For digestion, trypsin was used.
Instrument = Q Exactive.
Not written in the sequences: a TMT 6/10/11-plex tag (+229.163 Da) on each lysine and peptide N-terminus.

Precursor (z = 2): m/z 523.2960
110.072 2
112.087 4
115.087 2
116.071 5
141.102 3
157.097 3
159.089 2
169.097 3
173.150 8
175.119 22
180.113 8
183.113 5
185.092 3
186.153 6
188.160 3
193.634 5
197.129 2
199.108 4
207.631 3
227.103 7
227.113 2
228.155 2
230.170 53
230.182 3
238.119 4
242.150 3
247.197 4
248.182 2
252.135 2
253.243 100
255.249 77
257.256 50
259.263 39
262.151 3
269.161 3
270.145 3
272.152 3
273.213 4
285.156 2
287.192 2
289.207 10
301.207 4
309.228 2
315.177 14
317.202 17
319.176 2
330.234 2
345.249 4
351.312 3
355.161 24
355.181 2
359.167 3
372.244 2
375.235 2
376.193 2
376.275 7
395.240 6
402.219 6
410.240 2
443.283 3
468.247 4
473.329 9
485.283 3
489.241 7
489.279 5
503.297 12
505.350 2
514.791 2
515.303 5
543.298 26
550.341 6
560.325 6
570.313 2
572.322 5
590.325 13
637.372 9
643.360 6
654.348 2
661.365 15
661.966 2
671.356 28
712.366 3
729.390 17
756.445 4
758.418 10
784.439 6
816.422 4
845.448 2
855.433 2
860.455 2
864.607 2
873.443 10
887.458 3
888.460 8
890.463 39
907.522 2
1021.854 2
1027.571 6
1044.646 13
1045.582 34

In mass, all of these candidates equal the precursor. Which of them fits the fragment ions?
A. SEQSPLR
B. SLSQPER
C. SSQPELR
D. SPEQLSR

D

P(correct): 0.95
Assignments:
ion	m/z
y1	175.12
y2	262.15
y3	375.24
y4	503.30
y6	729.39
b1	317.20
b3	543.30
b4	671.36
b5	784.44
y4-H2O	485.28
y6-NH3	712.37
a1	289.21
a3	515.30
a4	643.36
a5	756.45
p	1045.58
imm(R-NH3)	112.09
intact tag	230.17